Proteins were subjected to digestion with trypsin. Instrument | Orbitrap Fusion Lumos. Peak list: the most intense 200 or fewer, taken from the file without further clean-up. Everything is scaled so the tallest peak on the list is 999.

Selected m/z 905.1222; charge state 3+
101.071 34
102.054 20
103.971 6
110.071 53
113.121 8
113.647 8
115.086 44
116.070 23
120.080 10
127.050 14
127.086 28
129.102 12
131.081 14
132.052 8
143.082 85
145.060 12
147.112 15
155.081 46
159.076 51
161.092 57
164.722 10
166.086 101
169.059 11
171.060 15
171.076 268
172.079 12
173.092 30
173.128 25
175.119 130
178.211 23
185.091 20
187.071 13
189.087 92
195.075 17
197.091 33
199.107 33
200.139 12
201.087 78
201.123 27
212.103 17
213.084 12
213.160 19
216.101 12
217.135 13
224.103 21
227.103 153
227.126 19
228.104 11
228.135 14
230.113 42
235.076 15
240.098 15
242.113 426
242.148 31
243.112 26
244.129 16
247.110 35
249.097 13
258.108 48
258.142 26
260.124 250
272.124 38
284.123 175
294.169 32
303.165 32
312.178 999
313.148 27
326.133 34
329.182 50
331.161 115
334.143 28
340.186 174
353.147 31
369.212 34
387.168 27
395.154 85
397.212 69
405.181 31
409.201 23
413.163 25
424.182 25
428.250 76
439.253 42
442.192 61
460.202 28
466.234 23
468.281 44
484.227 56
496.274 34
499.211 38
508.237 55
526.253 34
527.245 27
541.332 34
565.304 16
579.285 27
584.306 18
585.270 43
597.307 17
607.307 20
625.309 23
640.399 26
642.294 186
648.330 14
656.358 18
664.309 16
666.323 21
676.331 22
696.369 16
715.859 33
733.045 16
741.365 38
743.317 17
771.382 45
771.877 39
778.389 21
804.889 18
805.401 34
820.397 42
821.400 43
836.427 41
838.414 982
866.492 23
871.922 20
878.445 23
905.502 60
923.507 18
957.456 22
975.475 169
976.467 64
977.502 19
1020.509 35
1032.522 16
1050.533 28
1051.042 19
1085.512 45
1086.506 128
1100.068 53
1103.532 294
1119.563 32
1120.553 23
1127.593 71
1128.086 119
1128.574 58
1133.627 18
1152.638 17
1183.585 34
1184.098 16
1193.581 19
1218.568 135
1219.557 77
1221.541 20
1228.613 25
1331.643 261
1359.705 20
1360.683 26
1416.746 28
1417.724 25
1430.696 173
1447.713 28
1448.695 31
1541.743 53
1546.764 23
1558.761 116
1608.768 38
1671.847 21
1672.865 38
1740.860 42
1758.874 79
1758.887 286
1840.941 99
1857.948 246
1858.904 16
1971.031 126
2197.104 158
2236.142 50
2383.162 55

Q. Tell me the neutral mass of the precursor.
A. 2712.345 Da, which is the difference m/z − 1.00728 multiplied by 3.

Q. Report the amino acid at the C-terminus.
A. It is arginine (R).

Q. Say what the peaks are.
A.
y1	175.119
y2	312.178
y4	484.227
y5	585.270
y6	642.294
y7	741.365
y8	838.414
y9	975.475
y10	1103.532
y11	1218.568
y12	1331.643
y12^2+	666.323
y13	1430.696
y13^2+	715.859
y14	1558.761
y15	1671.847
y15^2+	836.427
y16	1758.887
y17	1857.948
y18	1971.031
y19^2+	1050.533
y20	2197.104
y21^2+	1127.593
y22	2383.162
b2	189.087
b3	260.124
b4	331.161
b5	460.202
b8	743.317
y2-H2O	294.169
y8-H2O	820.397
y8-NH3	821.400
y9-H2O	957.456
y10-H2O	1085.512
y10-NH3	1086.506
y14-NH3	1541.743
y14-NH3^2+	771.382
y16-H2O	1740.860
y17-NH3	1840.941
y18-NH3^2+	977.502
y21-H2O	2236.142
y22-NH3^2+	1183.585
b2-H2O	171.076
b3-H2O	242.113
b4-H2O	313.148
b5-H2O	442.192
b6-H2O	499.211
b18-NH3	1858.904
a2	161.092
a4	303.165
int(AA-CO)	115.086
int(GP-CO)	127.086
int(SA-CO)	131.081
int(AA)	143.082
int(GP)	155.081
int(SA)	159.076
int(EG-H2O)	169.059
int(AE-CO)	173.092
int(SL-CO)	173.128
int(EG)	187.071
int(PE-CO)	199.107
int(QV-CO)	200.139
int(AE)	201.087
int(SL)	201.123
int(SAA-H2O)	212.103
int(LV)	213.160
int(PE)	227.103
int(QV)	228.135
int(SAA)	230.113
int(AEG-H2O)	240.098
int(LQ)	242.148
int(AEG)	258.108
int(VGT)	258.142
int(AAE)	272.124
int(EGP)	284.123
int(SLQ)	329.182
int(PEL)	340.186
int(EGPE)	413.163
int(VSLQ)	428.250
int(PELV)	439.253
int(PVGTGD)	527.245
imm. Q	101.071
imm. E	102.054
imm. H	110.071
b2-H2O iso1	172.079
int(PE) iso1	228.104
y14-NH3^2+ iso1	771.877
y19^2+ iso1	1051.042
y21^2+ iso1	1128.086
y22-NH3^2+ iso1	1184.098

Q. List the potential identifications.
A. TSAAEGPELVSLQVLDQHPVGTGDHR
Confidence in the match: firm, 99%
Next best: none

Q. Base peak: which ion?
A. At m/z 312.178: y2, corresponding to the last 2 residues (HR), charge 1+.

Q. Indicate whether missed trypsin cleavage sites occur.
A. Zero missed sites.

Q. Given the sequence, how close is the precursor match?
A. We calculate m/z 905.1228, so the error is -0.7 ppm.